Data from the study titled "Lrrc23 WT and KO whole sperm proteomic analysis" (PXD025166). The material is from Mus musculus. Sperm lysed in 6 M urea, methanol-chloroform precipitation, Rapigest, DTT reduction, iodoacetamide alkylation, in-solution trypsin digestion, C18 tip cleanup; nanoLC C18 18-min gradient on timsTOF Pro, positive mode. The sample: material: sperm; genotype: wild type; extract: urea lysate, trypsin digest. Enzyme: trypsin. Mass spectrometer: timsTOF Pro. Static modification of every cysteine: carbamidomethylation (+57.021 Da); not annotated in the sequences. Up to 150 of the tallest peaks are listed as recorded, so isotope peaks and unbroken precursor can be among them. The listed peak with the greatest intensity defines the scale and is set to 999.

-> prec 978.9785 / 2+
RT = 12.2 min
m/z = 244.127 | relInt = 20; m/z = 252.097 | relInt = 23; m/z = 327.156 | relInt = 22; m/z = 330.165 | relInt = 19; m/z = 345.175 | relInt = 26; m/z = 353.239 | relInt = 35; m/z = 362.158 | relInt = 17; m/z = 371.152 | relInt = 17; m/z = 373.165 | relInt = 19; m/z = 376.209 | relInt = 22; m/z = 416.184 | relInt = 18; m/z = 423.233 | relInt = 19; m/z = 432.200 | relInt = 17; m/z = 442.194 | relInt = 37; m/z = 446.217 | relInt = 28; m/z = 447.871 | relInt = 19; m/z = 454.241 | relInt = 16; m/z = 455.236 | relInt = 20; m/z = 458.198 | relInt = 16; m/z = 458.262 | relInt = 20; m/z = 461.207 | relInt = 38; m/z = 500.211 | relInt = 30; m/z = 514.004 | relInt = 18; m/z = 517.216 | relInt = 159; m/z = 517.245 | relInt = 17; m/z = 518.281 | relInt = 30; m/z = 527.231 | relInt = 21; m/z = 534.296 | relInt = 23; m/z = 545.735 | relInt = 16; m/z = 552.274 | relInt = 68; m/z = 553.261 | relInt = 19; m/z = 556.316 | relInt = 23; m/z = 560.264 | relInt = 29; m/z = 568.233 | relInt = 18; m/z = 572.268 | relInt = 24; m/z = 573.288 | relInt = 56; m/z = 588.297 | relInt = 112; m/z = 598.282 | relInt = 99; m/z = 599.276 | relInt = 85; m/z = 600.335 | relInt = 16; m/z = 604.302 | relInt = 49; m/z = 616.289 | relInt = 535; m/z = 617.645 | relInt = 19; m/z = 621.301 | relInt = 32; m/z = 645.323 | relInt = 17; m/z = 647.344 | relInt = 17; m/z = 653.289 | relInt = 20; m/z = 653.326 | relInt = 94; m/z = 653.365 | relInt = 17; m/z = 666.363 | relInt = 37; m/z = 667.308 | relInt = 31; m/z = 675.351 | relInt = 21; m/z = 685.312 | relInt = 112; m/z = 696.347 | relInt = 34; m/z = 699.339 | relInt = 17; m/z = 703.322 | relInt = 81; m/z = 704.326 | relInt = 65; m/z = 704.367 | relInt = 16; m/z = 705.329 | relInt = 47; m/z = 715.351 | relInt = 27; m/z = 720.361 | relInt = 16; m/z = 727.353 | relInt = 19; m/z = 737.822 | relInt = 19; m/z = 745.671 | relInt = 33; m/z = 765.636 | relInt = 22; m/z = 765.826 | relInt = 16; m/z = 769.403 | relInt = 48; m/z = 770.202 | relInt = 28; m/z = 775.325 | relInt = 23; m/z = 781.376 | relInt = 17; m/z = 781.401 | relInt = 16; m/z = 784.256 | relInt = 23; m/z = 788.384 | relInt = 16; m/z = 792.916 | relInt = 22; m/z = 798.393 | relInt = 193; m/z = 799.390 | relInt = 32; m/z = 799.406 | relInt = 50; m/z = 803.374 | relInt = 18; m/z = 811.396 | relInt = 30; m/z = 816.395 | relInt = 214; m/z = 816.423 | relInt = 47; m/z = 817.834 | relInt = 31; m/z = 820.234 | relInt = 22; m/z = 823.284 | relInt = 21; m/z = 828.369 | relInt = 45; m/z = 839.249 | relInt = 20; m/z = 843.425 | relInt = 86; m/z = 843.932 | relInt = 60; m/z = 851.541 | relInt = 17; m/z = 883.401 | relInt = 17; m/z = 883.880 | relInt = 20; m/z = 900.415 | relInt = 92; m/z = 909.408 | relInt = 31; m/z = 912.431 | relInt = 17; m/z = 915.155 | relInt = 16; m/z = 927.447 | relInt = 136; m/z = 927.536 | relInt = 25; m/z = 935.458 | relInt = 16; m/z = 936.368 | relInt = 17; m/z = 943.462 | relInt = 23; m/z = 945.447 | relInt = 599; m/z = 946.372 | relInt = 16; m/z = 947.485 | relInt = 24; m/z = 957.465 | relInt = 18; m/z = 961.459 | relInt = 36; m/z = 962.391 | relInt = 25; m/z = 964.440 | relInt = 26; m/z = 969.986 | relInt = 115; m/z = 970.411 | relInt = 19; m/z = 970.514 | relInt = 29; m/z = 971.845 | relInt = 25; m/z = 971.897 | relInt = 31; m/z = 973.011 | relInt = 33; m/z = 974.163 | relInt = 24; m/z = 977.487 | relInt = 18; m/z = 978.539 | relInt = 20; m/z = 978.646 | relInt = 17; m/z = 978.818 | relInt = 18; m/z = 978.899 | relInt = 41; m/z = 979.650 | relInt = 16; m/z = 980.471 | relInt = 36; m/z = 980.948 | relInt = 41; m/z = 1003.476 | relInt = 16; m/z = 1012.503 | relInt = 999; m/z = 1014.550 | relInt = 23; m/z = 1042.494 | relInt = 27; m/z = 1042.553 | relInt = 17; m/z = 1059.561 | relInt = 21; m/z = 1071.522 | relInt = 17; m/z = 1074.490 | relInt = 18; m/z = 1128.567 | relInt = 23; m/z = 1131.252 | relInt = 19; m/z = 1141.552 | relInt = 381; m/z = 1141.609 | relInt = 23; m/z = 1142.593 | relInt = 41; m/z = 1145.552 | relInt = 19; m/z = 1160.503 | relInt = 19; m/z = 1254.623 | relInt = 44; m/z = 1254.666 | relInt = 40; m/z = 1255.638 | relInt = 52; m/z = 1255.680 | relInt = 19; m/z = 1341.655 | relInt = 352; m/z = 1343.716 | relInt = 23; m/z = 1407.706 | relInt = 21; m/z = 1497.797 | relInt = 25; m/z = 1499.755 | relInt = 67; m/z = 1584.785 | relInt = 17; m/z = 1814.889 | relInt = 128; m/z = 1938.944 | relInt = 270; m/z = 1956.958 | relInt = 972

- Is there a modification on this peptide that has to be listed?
  No, none to report.

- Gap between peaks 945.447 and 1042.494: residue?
  Peak-to-peak difference 97.047; matches proline (P), residue mass 97.053.

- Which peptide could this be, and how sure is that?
  1) AAETSGVSLEPVYTETFR | 99%

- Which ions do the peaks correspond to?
  423.233 y3, 552.274 y4, 653.326 y5, 816.395 y6, 1012.503 y8, 1254.623 y10, 1341.655 y11, 1584.785 y14, 843.425 y15^2+, 1814.889 y16, 943.462 y17^2+, 373.165 b4, 517.216 b6, 616.289 b7, 703.322 b8, 816.423 b9, 945.447 b10, 1042.494 b11, 1141.552 b12, 442.194 b5-H2O, 598.282 b7-H2O, 685.312 b8-H2O, 798.393 b9-H2O, 927.447 b10-H2O, 244.127 a3, 345.175 a4, 588.297 a7, 969.986 p-H2O^2+, 330.165 internal SLE, 704.326 b8 iso1, 705.329 b8 iso2, 799.390 b9-H2O iso1, 843.932 y15^2+ iso1